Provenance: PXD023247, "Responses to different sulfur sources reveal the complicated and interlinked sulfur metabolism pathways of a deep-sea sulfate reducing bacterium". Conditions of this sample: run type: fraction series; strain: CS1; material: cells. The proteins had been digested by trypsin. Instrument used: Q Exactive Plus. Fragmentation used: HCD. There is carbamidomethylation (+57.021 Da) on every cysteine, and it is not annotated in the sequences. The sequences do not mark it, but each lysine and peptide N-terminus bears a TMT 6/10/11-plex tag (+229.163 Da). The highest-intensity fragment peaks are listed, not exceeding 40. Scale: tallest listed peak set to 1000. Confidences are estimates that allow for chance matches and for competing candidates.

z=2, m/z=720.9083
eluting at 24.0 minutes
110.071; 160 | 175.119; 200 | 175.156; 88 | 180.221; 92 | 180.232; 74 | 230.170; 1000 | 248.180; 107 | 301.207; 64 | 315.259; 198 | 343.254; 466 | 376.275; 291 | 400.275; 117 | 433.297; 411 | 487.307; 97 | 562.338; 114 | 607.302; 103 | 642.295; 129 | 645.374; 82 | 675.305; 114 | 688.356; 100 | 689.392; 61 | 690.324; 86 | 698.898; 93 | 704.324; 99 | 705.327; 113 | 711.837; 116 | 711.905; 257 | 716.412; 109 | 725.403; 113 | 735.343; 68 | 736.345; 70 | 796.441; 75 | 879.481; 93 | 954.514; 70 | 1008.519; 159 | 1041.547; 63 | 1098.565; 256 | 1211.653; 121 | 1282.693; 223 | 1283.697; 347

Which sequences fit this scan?
LGSGTAYEGK
Estimated probability: 99%

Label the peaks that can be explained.
y1 +K at 376.275 | y2 +G at 433.297 | y3 +E at 562.338 | y4 +Y at 725.403 | y5 +A at 796.441 | y7 +GT at 954.514 | y8 +S at 1041.547 | y9 +G at 1098.565 | b1 +L at 343.254 | b2 +G at 400.275 | b3 +S at 487.307 | b5 +GT at 645.374 | b6 +A at 716.412 | b7 +Y at 879.481 | b8 +E at 1008.519 | a1 at 315.259 | p-H2O^2 at 711.905 | whole tag at 230.170

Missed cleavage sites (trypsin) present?
None present.

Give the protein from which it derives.
Polymer-forming cytoskeletal protein (DQK91_04625, A0A6P1ZJQ1), residues 10 to 19.

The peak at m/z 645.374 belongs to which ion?
What appears at m/z 645.374 is b5, namely the first 5 residues (LGSGT), charge 1+.